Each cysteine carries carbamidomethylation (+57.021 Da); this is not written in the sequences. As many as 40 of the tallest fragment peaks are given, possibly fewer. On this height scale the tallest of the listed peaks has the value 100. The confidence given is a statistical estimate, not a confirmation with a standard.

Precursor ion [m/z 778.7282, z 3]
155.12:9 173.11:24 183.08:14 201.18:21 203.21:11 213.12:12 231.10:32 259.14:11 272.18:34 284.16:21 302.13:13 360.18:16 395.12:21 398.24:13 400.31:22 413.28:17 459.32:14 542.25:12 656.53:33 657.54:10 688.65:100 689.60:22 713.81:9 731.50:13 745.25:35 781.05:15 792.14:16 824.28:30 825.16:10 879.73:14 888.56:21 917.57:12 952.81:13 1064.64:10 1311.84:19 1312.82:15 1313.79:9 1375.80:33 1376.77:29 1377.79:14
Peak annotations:
* 688.65 = y12 2+
* 745.25 = y13 2+
* 272.18 = y2
* 1375.80 = y12
* 824.28 = y15 2+
* 1376.77 = y12 iso1
* 173.11 = a2
* 400.31 = y3
* 284.16 = b3-H2O
* 201.18 = b2
* 413.28 = b4-H2O
* 183.08 = b2-H2O
* 459.32 = y8 2+ or y12 3+
* 952.81 = y17 2+
* 302.13 = b3
* 731.50 = y6
* 542.25 = b5-H2O
* 917.57 = y8
* 1064.64 = y9
Proposed peptide: EATEEQSALPTLM[+15.9949]SVM[+15.9949]LAKPR, probability 99%
PTMs: oxidation on M13 and oxidation on M16
Bonds covered: 11 of 20
Taxon: Homo sapiens
Order not shown by the fragments: E1-A2, E5-Q6, S7-A8, P10-L12, S14-V15, M16-A18, P20-R21

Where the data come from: The sample was prepared from Homo sapiens. Experimental condition: strain: HEK293T; material: cell lysate, soluble fraction; genotype: overexpression of SFB-tagged TLK2 wild type; treatment: bait SFB-TLK2; time: 24 hours after transfection; medium: DMEM with 10% fetal bovine serum; extract: tandem affinity purification (streptavidin, S-protein). The mass spectrometer was Orbitrap Fusion. Fragment m/z values are accurate only to about 0.5.